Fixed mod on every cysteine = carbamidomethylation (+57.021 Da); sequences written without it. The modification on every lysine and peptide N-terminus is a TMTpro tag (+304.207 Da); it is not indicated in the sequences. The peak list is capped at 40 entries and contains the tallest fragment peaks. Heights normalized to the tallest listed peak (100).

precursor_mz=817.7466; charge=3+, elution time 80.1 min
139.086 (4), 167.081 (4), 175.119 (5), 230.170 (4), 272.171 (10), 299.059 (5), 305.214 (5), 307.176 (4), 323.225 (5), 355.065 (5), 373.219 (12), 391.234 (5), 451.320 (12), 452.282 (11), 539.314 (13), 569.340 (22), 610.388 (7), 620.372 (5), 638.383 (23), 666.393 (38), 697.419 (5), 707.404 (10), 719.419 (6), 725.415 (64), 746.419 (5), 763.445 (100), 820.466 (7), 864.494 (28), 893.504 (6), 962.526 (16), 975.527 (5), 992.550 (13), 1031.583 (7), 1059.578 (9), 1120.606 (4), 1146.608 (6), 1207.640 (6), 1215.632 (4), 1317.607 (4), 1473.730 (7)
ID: FSVSPAS(ph)PSSQQTPPPVTPR (probable)
Backbone bonds with an ion: 15 of 19
Source protein: Dedicator of cytokinesis protein 1 (Dock1, Q8BUR4)
Position in protein: 1755-1774
Organism: Mus musculus
Peak labels:
139.086 (4) "?", 167.081 (4) "?", 175.119 (5) "y1", 230.170 (4) "?", 272.171 (10) "y2", 299.059 (5) "?", 305.214 (5) "intact tag", 307.176 (4) "?", 323.225 (5) "?", 355.065 (5) "?", 373.219 (12) "y3", 391.234 (5) "int. PPPV", 451.320 (12) "?", 452.282 (11) "b1", 539.314 (13) "b2", 569.340 (22) "y5", 610.388 (7) "a3", 620.372 (5) "b3-H2O", 638.383 (23) "b3", 666.393 (38) "y6", 697.419 (5) "a4", 707.404 (10) "b4-H2O", 719.419 (6) "?", 725.415 (64) "b4", 746.419 (5) "y7-NH3", 763.445 (100) "y7", 820.466 (7) "?", 864.494 (28) "y8", 893.504 (6) "b6", 962.526 (16) "b7-H3PO4", 975.527 (5) "y9-NH3", 992.550 (13) "y9", 1031.583 (7) "?", 1059.578 (9) "b8-H3PO4", 1120.606 (4) "y10", 1146.608 (6) "b9-H3PO4", 1207.640 (6) "y11", 1215.632 (4) "?", 1317.607 (4) "?", 1473.730 (7) "?"

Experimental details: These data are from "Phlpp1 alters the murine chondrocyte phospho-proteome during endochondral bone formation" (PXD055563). Species: Mus musculus. Cleaved with trypsin. The mass spectrometer used for acquisition was Orbitrap Fusion Lumos.